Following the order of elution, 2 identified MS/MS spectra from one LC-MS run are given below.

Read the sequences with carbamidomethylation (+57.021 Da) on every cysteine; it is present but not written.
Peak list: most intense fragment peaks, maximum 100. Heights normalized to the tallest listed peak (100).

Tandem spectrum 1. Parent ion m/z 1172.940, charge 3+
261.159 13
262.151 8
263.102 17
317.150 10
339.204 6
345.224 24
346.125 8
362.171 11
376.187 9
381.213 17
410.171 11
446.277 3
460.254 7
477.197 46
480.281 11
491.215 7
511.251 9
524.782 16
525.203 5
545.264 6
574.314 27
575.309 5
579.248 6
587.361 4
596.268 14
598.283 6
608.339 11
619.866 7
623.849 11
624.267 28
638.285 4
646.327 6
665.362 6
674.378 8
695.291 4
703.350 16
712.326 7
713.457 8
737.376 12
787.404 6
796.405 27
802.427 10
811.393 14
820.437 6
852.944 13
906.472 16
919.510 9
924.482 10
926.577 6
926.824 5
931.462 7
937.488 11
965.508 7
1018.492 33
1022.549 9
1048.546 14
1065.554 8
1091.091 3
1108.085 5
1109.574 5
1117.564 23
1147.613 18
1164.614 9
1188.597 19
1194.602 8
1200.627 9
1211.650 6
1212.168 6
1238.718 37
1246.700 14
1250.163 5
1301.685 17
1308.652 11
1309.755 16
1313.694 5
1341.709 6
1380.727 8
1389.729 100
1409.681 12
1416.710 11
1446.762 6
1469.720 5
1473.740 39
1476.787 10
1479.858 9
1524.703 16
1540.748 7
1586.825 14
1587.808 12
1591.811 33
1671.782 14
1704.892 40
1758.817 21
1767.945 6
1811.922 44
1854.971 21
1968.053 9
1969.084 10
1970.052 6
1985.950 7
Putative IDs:
* GHSTRPLAVEVVTEDLPQLGDLAVSEVGWDGLR selected as M+1 - 90%
Backbone bonds with an ion: 22 of 32
Fragment matches: 345.224 is y3; 460.254 is y4; 646.327 is y5; 703.350 is y6; 802.427 is y7; 931.462 is y8; 1018.492 is y9; 1117.564 is y10; 1188.597 is y11; 1301.685 is y12; 1416.710 is y13; 1473.740 is y14; 737.376 is y14^2; 1586.825 is y15; 1811.922 is y17; 906.472 is y17^2; 820.437 is b8; 919.510 is b9; 1048.546 is b10; 524.782 is b10^2; 1147.613 is b11; 574.314 is b11^2; 1246.700 is b12; 623.849 is b12^2; 674.378 is b13^2; 1476.787 is b14; 1591.811 is b15; 796.405 is b15^2; 1704.892 is b16; 852.944 is b16^2; 965.508 is b18^2; 1108.085 is b21^2; 1164.614 is b22^2; 665.362 is b13-18^2; 787.404 is b15-18^2; 339.204 is internal LPQ; 346.125 is internal TED; 511.251 is internal PQLGD

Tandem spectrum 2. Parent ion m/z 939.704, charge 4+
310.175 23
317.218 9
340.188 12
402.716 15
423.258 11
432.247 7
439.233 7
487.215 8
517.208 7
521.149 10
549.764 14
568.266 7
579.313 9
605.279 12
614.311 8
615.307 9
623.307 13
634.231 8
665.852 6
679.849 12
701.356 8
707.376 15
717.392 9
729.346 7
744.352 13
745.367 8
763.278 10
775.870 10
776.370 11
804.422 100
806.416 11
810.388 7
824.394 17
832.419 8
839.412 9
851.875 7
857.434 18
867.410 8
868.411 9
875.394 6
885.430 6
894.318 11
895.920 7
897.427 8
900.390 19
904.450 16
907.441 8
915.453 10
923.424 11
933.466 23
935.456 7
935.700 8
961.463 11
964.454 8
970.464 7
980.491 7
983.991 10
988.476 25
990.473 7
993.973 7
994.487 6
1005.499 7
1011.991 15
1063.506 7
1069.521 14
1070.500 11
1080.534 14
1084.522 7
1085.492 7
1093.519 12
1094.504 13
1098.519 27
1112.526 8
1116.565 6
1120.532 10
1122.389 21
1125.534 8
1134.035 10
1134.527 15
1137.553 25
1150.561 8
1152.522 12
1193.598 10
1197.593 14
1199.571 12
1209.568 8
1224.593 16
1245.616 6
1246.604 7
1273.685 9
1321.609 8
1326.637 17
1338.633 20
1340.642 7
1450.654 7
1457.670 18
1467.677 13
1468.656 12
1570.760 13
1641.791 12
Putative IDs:
* LGSNDKEIMKELMEN[+0.9840]GPVQALMEVHEDFFLYK - 99%
Backbone bonds with an ion: 24 of 31
Fragment matches: 310.175 is y2; 423.258 is y3; 717.392 is y5; 832.419 is y6; 961.463 is y7; 1098.519 is y8; 549.764 is y8^2; 1197.593 is y9; 1326.637 is y10; 1457.670 is y11; 729.346 is y11^2; 1570.760 is y12; 1641.791 is y13; 885.430 is y14^2; 1011.991 is y17^2; 1069.521 is y18^2; 1134.035 is y19^2; 1199.571 is y20^2; 487.215 is b5; 615.307 is b6; 744.352 is b7; 857.434 is b8; 988.476 is b9; 1116.565 is b10; 1245.616 is b11; 623.307 is b11^2; 679.849 is b12^2; 745.367 is b13^2; 867.410 is b15^2; 895.920 is b16^2; 993.973 is b18^2; 1093.519 is b20^2; 1125.534 is y19-17^2; 839.412 is b8-18; 970.464 is b9-18; 614.311 is b11-18^2; 1084.522 is b20-18^2; 935.456 is p-17^4; 935.700 is p-17^4 M+1; 1134.527 is y19^2 M+1

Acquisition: Sampled organism(s): Homo sapiens. The digest was prepared with trypsin. Fragmentation type: HCD.